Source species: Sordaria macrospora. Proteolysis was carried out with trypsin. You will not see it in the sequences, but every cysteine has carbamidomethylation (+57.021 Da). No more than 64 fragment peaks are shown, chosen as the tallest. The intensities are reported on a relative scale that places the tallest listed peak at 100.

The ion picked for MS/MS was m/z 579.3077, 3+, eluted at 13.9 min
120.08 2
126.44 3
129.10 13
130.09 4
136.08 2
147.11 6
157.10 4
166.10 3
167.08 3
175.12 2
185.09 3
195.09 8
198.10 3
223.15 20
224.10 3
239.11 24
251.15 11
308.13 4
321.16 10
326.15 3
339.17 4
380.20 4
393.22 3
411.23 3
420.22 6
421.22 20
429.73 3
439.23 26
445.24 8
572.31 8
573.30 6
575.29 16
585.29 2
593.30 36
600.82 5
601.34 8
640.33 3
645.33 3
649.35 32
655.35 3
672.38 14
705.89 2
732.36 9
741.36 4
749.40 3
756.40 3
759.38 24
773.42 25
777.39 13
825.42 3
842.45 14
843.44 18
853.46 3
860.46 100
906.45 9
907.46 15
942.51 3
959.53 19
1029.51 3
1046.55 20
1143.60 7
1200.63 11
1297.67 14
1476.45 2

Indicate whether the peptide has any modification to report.
None to report.

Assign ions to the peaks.
860.46 → y8
593.30 → b6
649.35 → y13^2
439.23 → b4
773.42 → y7
759.38 → b8-H2O
239.11 → b2
1046.55 → y10
421.22 → b4-H2O
959.53 → y9
843.44 → y8-NH3
575.29 → b6-H2O
1297.67 → y13
842.45 → y8-H2O
672.38 → y6
129.10 → y1-H2O
777.39 → b8
1200.63 → y12
601.34 → y5
572.31 → y11^2
445.24 → y4
1143.60 → y11
573.30 → precursor-H2O^3
147.11 → y1
600.82 → y12^2
339.17 → int(PGPS)
380.20 → b8-H2O^2
157.10 → int(PS-CO)
130.09 → y1-NH3
308.13 → b3-H2O
411.23 → a4
185.09 → int(PS)
749.40 → y15^2
756.40 → y7-NH3
326.15 → b3
640.33 → y13-H2O^2
942.51 → y9-NH3
1029.51 → y10-NH3
167.08 → int(PS-H2O)
429.73 → b9-H2O^2
655.35 → y6-NH3
705.89 → y14^2

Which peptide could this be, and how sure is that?
HTSLPGPSVSTARPSNK
Certainty: 0.99

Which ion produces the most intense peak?
Peak at m/z 860.46, assigned y8: the last 8 residues (STARPSNK), charge 1+.